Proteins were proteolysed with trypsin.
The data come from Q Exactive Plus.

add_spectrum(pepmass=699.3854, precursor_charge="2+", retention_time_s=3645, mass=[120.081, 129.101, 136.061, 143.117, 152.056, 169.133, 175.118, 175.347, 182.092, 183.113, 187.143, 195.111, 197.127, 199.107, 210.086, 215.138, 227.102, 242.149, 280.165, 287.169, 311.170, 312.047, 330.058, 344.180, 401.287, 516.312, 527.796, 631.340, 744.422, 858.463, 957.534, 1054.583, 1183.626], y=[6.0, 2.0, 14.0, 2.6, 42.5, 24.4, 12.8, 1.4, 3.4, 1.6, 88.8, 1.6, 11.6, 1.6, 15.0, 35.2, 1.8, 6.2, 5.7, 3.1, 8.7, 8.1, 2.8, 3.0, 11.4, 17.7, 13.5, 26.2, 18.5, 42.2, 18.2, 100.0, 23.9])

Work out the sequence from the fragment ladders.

Precursor record: m/z 699.3854 | charge 2+ | neutral mass 1396.756 Da.

In the y series, reading runs from the C-terminus and begins at water plus a proton (19.018):
y1 175.118: +156.100 = R
y3 401.287: +226.169 = perhaps L/I + L/I
y4 516.312: +115.025 = D
y5 631.340: +115.028 = D
y6 744.422: +113.082 = L/I
y7 858.463: +114.041 = N
y8 957.534: +99.071 = V
y9 1054.583: +97.049 = P
y10 1183.626: +129.043 = E
MH+ minus the last y ion: 214.14 = a gap that may be L/I + T (this step gives no order)

From a start of one proton (1.007), the b ions read from the N-terminal end:
b2 215.138: +214.131 = a gap that may be L/I + T (this step gives no order)
b3 344.180: +129.042 = E

Reading, N- to C-terminus: [gap 214.131]EPVNLDD[gap 226.169]R (unresolved stretches are given as masses). L = Leu or Ile.

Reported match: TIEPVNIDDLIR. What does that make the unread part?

The gap of 214.131 is TI, calculated 214.132.
The gap of 226.169 is LI, calculated 226.168.
Peptide mass: 1396.756 Da (calculated).

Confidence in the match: 0.99
Ion assignments:
ion	m/z
y(1)	175.118
a(2)	187.143
b(2)-H2O	197.127
EP-CO internal	199.107
b(2)	215.138
EP internal	227.102
PVN internal	311.170
b(3)	344.180
y(3)	401.287
y(4)	516.312
y(9)(2+)	527.796
y(5)	631.340
y(6)	744.422
y(7)	858.463
y(8)	957.534
y(9)	1054.583
y(10)	1183.626